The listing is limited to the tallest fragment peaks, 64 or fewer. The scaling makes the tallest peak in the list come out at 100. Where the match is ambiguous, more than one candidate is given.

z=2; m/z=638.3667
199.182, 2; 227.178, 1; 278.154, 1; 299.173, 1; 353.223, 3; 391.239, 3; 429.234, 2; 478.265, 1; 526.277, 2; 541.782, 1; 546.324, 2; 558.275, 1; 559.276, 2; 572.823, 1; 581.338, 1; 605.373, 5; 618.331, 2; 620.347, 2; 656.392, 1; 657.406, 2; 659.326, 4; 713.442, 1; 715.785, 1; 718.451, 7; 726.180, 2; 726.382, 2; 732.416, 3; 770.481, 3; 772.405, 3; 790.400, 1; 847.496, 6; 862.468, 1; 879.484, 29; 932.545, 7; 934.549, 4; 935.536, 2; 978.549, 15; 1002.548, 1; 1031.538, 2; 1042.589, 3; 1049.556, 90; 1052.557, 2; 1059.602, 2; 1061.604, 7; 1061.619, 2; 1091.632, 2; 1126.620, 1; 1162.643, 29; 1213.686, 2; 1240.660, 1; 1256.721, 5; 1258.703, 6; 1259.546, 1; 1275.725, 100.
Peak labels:
199.18,a2
227.18,b2
278.15,y2
391.24,y3
429.23,b4
558.28,b5
572.82,y9-H2O^2
605.37,y4
718.45,y5
847.50,y6
1031.54,y8-H2O
1049.56,y8
1162.64,y9
1275.73,prec
Match: LLDSEIK[hydroxyisobutyryl]IMK
Probability: 90%
Also possible: none
PTMs: hydroxyisobutyrylation on K7; Calculated mass: 1274.7156 Da; Matched intensity: 64%; Bond coverage: 7 of 9; Protein's organism: Mus musculus

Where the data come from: The sample was taken from Mus musculus. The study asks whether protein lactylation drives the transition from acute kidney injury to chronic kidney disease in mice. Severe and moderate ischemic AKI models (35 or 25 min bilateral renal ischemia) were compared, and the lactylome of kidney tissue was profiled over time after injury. Conditions of this sample: material: kidney. The enzyme used for digestion was trypsin. Mass spectrometer: timsTOF Pro. Note that fragments of known charge are reported as if singly charged.